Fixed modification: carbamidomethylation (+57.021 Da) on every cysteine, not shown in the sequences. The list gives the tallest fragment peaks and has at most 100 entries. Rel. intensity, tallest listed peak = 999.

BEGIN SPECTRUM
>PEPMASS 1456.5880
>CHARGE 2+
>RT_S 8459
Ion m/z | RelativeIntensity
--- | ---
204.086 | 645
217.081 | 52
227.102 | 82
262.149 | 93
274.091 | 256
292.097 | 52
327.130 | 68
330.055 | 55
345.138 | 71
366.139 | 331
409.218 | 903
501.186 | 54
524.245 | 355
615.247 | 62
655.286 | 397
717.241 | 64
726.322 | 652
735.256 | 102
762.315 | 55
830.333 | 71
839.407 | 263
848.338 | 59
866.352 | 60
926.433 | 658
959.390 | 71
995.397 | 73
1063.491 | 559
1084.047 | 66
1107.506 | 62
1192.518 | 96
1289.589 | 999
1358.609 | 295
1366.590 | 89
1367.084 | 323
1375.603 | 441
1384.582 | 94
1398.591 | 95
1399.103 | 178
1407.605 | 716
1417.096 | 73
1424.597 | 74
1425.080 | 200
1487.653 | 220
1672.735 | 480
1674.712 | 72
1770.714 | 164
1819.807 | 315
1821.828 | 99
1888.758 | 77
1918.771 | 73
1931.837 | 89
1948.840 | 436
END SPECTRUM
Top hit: SEQSSM[Oxidation]SIEFGQES[Phospho]PEHSLAMDFSR
Estimated probability: 99%
Modifications: oxidation on M6 and phosphorylation on S14; Molecular formula: C117H179N32O49PS2; Explained intensity: 69%; Measured neutral mass: 2911.161 Da
Matched peaks: 217.081: b2; 227.102: internal PE; 262.149: y2; 327.130: b3-H2O; 345.138: b3; 409.218: y3; 501.186: b5-H2O; 524.245: y4; 655.286: y5; 726.322: y6; 735.256: b7-H2O; 839.407: y7; 848.338: b8-H2O; 866.352: b8; 926.433: y8; 959.390: y16(2+); 995.397: b9; 1063.491: y9; 1289.589: y11; 1358.609: y12-H3PO4; 1407.605: precursor-H3PO4(2+); 1487.653: y13-H3PO4; 1672.735: y15-H3PO4; 1770.714: y15; 1819.807: y16-H3PO4; 1888.758: b17-H3PO4; 1948.840: y17-H3PO4

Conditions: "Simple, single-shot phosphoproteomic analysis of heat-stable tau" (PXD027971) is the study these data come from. The study's record names Macaca mulatta and Rattus norvegicus. Experimental condition: material: dorsolateral prefrontal cortex; time: 15.5 years of age; age group: young; extract: heat-stable fraction, TiO2 phosphopeptide enrichment. Cleavage enzyme: trypsin. Spectra were acquired on Q Exactive.